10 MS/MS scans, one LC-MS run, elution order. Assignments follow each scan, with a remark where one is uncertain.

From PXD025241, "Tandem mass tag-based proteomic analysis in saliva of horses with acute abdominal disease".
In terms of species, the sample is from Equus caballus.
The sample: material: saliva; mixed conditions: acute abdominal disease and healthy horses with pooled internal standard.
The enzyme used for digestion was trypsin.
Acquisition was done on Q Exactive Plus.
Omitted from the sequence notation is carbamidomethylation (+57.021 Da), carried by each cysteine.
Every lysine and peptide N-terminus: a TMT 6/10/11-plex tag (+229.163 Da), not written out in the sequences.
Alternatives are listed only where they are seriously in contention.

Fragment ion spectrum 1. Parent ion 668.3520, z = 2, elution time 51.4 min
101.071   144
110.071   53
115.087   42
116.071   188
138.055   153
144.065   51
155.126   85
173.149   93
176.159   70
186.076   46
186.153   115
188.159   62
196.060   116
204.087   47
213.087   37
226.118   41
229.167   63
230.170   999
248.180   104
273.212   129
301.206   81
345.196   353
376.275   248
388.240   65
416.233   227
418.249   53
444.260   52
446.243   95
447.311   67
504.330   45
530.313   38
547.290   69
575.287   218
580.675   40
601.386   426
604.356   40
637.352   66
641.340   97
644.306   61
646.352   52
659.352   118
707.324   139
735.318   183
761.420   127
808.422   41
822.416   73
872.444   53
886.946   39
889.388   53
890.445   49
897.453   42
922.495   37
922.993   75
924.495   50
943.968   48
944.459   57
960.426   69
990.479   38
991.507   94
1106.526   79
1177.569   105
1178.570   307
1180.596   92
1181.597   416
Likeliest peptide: DTECPGAK (high, 98%)
Intensity explained: 47%
Bond coverage: 7 of 7
Order taken from the database: none
Marked peaks: 376.275 y1, 447.311 y2, 504.330 y3, 601.386 y4, 761.420 y5, 991.507 y7, 345.196 b1, 446.243 b2, 575.287 b3, 735.318 b4, 889.388 b6, 960.426 b7, 872.444 y6-H2O, 418.249 a2, 547.290 a3, 707.324 a4, 659.352 p-H2O++, 226.118 int. PGA, 230.170 tag ion

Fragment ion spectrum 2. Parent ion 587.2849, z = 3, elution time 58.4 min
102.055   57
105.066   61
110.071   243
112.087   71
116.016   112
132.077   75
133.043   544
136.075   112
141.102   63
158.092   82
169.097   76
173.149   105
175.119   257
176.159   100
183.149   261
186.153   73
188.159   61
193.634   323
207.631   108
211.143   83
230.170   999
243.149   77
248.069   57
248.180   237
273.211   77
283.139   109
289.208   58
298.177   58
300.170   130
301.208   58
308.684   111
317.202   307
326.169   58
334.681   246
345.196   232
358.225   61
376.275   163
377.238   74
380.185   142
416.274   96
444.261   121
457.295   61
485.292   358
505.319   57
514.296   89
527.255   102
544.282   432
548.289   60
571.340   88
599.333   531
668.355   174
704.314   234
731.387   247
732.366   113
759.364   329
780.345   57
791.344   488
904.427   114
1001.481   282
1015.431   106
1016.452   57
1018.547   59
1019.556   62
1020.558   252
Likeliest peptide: SPANCPLSCPANSR (high, 99%)
Intensity explained: 51%
Bond coverage: 9 of 13
Order taken from the database: P2-A3, P10-S13
Marked peaks: 175.119 y1, 544.282 y5, 704.314 y6, 791.344 y7, 904.427 y8, 1001.481 y9, 317.202 b1, 485.292 b3, 599.333 b4, 759.364 b5, 158.092 y1-NH3, 527.255 y5-NH3, 289.208 a1, 457.295 a3, 571.340 a4, 283.139 int. PAN, 298.177 int. PLS, 112.087 immonium R-NH3, 133.043 immonium C(cam), 230.170 tag ion

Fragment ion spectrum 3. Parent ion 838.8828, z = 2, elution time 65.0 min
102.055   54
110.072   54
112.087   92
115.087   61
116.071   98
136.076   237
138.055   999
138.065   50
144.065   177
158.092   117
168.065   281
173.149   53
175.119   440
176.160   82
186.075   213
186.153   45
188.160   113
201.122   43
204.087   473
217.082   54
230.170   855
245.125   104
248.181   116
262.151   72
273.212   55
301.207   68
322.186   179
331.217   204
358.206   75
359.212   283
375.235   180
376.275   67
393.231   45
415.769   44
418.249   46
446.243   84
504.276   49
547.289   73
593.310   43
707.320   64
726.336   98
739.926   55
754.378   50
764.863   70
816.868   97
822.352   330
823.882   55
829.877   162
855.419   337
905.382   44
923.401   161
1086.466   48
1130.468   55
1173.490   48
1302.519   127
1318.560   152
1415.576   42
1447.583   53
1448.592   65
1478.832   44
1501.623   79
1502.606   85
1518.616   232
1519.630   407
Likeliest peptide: ESTCDTYSELSR (high, 99%)
Intensity explained: 49%
Bond coverage: 11 of 11
Order taken from the database: none
Marked peaks: 175.119 y1, 262.151 y2, 375.235 y3, 504.276 y4, 754.378 y6, 855.419 y7, 1130.468 y9, 1318.560 y11, 359.212 b1, 446.243 b2, 547.289 b3, 707.320 b4, 822.352 b5, 923.401 b6, 1086.466 b7, 1173.490 b8, 1302.519 b9, 158.092 y1-NH3, 245.125 y2-NH3, 358.206 y3-NH3, 905.382 b6-H2O, 331.217 a1, 418.249 a2, 829.877 p-H2O++, 102.055 immonium E, 112.087 immonium R-NH3, 136.076 immonium Y, 230.170 tag ion

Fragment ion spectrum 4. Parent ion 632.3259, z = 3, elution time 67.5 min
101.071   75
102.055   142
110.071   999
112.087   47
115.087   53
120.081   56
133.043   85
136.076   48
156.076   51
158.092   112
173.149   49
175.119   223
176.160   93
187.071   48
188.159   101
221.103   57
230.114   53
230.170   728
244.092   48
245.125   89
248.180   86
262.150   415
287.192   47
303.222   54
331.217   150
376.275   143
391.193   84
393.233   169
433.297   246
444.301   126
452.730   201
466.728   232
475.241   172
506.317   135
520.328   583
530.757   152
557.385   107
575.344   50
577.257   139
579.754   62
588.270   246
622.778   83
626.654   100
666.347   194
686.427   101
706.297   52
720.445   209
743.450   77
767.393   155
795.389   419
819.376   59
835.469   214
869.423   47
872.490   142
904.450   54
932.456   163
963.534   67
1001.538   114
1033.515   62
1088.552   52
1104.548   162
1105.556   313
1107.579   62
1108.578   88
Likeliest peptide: YICEHQDSISGK (fairly high, 90%)
Intensity explained: 59%
Bond coverage: 10 of 11
Order taken from the database: S8-I9
Marked peaks: 376.275 y1, 433.297 y2, 520.328 y3, 720.445 y5, 835.469 y6, 963.534 y7, 393.233 b1, 506.317 b2, 666.347 b3, 795.389 b4, 932.456 b5, 466.728 b5++, 530.757 b6++, 588.270 b7++, 579.754 b7-NH3++, 622.778 b8-H2O++, 767.393 a4, 904.450 a5, 626.654 p-NH3+++, 244.092 int. QD, 101.071 immonium Q, 102.055 immonium E, 110.071 immonium H, 133.043 immonium C(cam), 136.076 immonium Y, 230.170 tag ion

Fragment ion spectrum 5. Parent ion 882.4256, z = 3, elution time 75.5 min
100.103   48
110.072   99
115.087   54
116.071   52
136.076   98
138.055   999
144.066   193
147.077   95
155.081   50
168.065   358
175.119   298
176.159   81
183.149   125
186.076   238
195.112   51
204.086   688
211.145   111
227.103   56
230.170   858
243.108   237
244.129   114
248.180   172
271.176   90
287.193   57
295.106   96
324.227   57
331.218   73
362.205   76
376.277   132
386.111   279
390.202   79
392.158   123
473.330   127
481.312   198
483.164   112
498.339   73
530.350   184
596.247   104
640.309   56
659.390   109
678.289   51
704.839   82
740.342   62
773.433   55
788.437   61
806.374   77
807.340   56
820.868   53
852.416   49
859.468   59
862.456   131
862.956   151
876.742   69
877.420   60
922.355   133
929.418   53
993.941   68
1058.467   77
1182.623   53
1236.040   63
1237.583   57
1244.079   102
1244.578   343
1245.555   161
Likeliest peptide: CCGAEDKEACFAEEGPK (high, 99%)
Intensity explained: 29%
Bond coverage: 13 of 16
Order taken from the database: C2-A4, C10-F11
Marked peaks: 376.277 y1, 473.330 y2, 530.350 y3, 659.390 y4, 788.437 y5, 859.468 y6, 862.456 y11++, 390.202 b1, 678.289 b4, 807.340 b5, 922.355 b6, 640.309 b7++, 704.839 b8++, 740.342 b9++, 929.418 b12++, 993.941 b13++, 1058.467 b14++, 362.205 a1, 876.742 p-NH3+++, 230.170 tag ion, 862.956 y11++ iso1

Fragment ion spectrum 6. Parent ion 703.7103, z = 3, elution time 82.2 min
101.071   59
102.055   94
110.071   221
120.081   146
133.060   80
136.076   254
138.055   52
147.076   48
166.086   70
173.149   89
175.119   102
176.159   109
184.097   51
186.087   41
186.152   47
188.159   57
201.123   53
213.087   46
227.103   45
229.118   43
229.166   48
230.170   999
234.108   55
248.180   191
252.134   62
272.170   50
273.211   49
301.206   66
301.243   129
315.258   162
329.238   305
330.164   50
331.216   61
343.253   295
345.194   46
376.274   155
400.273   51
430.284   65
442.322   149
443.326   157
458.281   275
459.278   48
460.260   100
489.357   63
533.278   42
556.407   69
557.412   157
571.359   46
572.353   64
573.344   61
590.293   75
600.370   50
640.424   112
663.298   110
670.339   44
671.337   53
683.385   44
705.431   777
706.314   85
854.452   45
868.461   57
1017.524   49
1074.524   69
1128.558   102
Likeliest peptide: VEPQQGIPGDDTALNGIR (fairly high, 90%)
Intensity explained: 31%
Bond coverage: 7 of 17
Order taken from the database: P3-Q4, Q5-G6, P8-A13, L14-I17
Marked peaks: 175.119 y1, 572.353 y5, 1128.558 y11, 329.238 b1, 458.281 b2, 683.385 b4, 868.461 b6, 301.243 a1, 430.284 a2, 101.071 immonium Q, 102.055 immonium E, 230.170 tag ion

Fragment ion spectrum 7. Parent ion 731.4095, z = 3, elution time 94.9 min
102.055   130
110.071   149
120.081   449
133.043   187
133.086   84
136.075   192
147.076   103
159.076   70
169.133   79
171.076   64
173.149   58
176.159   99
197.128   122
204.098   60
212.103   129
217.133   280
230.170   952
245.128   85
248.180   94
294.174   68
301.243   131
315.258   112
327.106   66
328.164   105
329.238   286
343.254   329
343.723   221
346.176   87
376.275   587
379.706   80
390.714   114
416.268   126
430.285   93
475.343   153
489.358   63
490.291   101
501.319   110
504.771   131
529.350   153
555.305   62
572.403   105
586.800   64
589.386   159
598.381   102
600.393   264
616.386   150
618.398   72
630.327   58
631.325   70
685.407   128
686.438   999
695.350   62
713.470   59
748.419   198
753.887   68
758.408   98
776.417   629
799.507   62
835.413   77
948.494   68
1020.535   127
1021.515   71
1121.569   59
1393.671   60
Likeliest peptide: VSISCPFTSANLPNVK (high, 99%)
Intensity explained: 62%
Bond coverage: 10 of 15
Order taken from the database: P6-F7, T8-L12
Marked peaks: 376.275 y1, 475.343 y2, 589.386 y3, 686.438 y4, 343.723 y4++, 329.238 b1, 416.268 b2, 529.350 b3, 616.386 b4, 776.417 b5, 1020.535 b7, 598.381 b4-H2O, 758.408 b5-H2O, 301.243 a1, 748.419 a5, 159.076 int. SA, 212.103 int. PN, 217.133 int. PF-CO, 245.128 int. PF, 328.164 int. PFT-H2O, 346.176 int. PFT, 120.081 immonium F, 133.043 immonium C(cam), 230.170 tag ion

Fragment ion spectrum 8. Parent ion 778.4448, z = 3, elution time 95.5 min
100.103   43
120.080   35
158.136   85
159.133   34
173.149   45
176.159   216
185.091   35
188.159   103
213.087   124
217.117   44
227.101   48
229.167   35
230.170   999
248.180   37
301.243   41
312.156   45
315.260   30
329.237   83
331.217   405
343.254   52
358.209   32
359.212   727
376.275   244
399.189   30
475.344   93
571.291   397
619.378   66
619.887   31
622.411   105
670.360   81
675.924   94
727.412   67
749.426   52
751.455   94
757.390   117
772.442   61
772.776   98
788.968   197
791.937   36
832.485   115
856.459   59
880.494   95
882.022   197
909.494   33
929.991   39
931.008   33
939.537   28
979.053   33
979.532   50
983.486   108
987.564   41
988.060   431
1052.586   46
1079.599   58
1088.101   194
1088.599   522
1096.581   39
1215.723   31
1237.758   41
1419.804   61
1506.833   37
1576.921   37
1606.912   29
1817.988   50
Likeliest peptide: EPDVSPEIKEEFVK (medium, 80%); else EPDVSPELKEEFVK (very low, 20%)
I/L variants: identical fragment masses.
Marked peaks under the best match: 376.275 y1, 475.344 y2, 622.411 y3, 751.455 y4, 880.494 y5, 1237.758 y6, 619.378 y6++, 675.924 y7++, 1576.921 y9, 788.968 y9++, 832.485 y10++, 882.022 y11++, 939.537 y12++, 988.060 y13++, 359.212 b1, 571.291 b3, 670.360 b4, 757.390 b5, 983.486 b7, 1096.581 b8, 727.412 b9++, 791.937 b10++, 856.459 b11++, 929.991 b12++, 979.532 b13++, 931.008 y12-NH3++, 979.053 y13-H2O++, 331.217 a1, 772.442 p-H2O+++, 772.776 p-NH3+++, 185.091 int. SP, 213.087 int. PD, 227.101 int. PE, 312.156 int. PDV, 399.189 int. PDVS, 120.080 immonium F, 230.170 tag ion

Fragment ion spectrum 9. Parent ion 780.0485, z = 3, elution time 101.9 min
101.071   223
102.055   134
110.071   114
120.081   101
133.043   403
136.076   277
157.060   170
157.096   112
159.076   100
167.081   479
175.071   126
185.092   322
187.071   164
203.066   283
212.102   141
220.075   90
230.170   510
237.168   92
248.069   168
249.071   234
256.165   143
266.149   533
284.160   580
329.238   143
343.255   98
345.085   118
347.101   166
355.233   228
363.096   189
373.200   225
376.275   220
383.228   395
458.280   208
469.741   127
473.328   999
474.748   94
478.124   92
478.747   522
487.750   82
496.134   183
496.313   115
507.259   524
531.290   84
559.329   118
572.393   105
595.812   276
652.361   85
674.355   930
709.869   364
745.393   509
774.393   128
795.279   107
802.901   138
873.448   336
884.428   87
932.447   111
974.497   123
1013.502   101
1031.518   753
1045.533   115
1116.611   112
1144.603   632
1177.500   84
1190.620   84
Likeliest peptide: no reliable match

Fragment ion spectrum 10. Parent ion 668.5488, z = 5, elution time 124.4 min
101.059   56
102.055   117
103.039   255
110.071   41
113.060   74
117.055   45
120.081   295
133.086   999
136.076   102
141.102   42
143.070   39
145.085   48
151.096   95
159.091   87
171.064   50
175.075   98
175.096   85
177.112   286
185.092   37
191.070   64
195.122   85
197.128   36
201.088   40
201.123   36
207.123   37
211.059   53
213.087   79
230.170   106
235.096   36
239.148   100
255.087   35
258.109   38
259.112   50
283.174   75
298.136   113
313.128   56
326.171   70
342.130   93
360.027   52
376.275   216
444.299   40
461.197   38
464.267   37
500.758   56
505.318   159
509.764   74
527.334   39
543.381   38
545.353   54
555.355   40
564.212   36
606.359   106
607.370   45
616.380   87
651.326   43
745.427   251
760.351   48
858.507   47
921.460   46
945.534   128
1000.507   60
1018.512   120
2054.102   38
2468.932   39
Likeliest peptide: TITAELSPAEYVEAVQEFIPDEATEK (fairly high, 90%)
Intensity explained: 40%
Bond coverage: 11 of 25
Order taken from the database: T1-I2, P8-I19, D21-A23
Marked peaks: 376.275 y1, 505.318 y2, 606.359 y3, 921.460 y6, 1018.512 y7, 509.764 y7++, 444.299 b2, 545.353 b3, 616.380 b4, 745.427 b5, 858.507 b6, 945.534 b7, 1000.507 y7-H2O, 500.758 y7-H2O++, 527.334 b3-H2O, 298.136 int. PAE, 326.171 int. IPD, 342.130 int. PDE, 461.197 int. PAEY, 102.055 immonium E, 120.081 immonium F, 136.076 immonium Y, 230.170 tag ion